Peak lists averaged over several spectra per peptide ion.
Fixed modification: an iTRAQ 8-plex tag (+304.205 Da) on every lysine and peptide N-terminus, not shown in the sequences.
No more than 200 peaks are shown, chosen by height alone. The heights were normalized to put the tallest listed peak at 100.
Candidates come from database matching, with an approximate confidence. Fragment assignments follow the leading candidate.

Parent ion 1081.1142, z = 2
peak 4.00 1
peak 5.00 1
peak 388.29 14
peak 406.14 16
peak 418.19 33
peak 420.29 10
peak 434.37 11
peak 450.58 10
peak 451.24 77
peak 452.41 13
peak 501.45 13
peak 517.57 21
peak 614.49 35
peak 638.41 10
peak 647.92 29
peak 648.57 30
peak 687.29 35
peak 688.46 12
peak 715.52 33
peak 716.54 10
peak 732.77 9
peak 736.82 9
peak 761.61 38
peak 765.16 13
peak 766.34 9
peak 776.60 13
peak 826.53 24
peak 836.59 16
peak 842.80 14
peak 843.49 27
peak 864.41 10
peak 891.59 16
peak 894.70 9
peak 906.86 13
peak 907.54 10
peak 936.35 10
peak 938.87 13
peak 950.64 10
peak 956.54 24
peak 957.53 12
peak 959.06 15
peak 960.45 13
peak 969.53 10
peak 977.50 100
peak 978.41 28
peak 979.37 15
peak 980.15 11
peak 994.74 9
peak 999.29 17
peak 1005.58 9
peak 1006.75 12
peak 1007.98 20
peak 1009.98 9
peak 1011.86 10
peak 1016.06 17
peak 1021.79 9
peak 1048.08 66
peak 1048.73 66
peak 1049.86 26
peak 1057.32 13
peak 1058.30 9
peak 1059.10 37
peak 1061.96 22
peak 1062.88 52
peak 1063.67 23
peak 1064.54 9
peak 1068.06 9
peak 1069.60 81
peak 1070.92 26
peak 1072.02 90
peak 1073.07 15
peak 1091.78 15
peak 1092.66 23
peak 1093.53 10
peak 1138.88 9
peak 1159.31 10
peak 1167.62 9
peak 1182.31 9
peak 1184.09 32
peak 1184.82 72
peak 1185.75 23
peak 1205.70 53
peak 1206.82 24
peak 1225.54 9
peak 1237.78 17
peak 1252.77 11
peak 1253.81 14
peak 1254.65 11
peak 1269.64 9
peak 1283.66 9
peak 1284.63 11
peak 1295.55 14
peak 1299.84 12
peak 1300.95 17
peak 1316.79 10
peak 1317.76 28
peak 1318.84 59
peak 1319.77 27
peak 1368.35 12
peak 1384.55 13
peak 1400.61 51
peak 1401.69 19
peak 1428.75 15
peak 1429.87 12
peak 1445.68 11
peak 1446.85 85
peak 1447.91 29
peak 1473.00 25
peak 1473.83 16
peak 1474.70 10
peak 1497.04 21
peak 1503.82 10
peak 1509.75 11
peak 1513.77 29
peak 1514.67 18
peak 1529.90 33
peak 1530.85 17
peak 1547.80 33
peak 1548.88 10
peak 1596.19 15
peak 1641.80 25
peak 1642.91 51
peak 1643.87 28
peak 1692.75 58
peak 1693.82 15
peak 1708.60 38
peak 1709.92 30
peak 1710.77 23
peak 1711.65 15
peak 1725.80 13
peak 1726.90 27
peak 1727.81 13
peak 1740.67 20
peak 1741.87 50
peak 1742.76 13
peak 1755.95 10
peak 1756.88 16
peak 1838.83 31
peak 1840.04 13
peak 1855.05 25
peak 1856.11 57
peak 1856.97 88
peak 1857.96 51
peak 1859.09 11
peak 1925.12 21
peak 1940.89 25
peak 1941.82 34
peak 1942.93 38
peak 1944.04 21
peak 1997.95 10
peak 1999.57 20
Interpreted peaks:
- 406.14: b1
- 434.37: y1-NH3
- 451.24: y1
- 452.41: y1 isotope
- 501.45: b2-H2O
- 614.49: y2
- 648.57: b3
- 715.52: y3
- 716.54: y3 isotope
- 761.61: b4
- 826.53: y4-NH3
- 843.49: y4
- 956.54: y5
- 957.53: y5 isotope
- 977.50: b6
- 978.41: b6 isotope
- 1069.60: y6
- 1072.02: precursor-H2O++
- 1092.66: b7
- 1093.53: b7 isotope
- 1184.82: y7
- 1185.75: y7 isotope
- 1205.70: b8
- 1206.82: b8 isotope
- 1299.84: y8
- 1318.84: b9
- 1319.77: b9 isotope
- 1400.61: y9
- 1401.69: y9 isotope
- 1428.75: b10-H2O
- 1429.87: b10-H2O isotope
- 1446.85: b10
- 1447.91: b10 isotope
- 1513.77: y10
- 1514.67: y10 isotope
- 1529.90: b11-H2O
- 1547.80: b11
- 1548.88: b11 isotope
- 1642.91: y11
- 1643.87: y11 isotope
- 1755.95: y12
Proposed sequence: TLEITDDILQTYK - 99%
Calculated monoisotopic mass: 2160.2139 Da
Cleavages seen: 12 of 12
Source protein: Pyrophosphate--fructose 6-phosphate 1-phosphotransferase subunit alpha 1 (PFP-ALPHA1, Q9SYP2)
Protein's organism: Arabidopsis thaliana
Residues the ladder does not order: none

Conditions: The sample comes from Arabidopsis thaliana. How were the ions fragmented? By CID. Fragments were measured at unit resolution, so match them within 0.5 m/z.